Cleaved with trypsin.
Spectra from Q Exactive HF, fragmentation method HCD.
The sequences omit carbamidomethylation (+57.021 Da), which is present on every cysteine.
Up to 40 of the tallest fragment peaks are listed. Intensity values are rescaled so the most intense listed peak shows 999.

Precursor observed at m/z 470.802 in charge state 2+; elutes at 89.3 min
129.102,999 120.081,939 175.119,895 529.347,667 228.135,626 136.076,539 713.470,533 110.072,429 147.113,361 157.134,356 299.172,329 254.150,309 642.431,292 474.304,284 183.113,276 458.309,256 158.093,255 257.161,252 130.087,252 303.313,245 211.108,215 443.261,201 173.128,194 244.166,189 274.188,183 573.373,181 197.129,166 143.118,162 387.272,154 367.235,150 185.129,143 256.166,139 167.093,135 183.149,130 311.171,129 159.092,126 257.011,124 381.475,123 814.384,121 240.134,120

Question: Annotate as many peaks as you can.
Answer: 175.119: y1 +R, 274.188: y2 +V, 387.272: y3 +I, 458.309: y4 +A, 529.347: y5 +A, 642.431: y6 +L, 713.470: y7 +A, 228.135: b2 +LN, 299.172: b3 +A, 158.093: y1-NH3, 257.161: y2-NH3, 211.108: b2-NH3, 256.166: internal ALA

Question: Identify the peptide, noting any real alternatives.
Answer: {"LNALAAIVR": "almost certain, 99%"}

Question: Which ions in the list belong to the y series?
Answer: y1, y2, y3, y4, y5, y6 and y7.

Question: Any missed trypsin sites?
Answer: Missed sites: 0.

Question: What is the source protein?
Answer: Dynein, axonemal, heavy chain 6 (Dnah6, E9Q0B6), residues 1354 to 1362.

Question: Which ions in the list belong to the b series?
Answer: b2 and b3.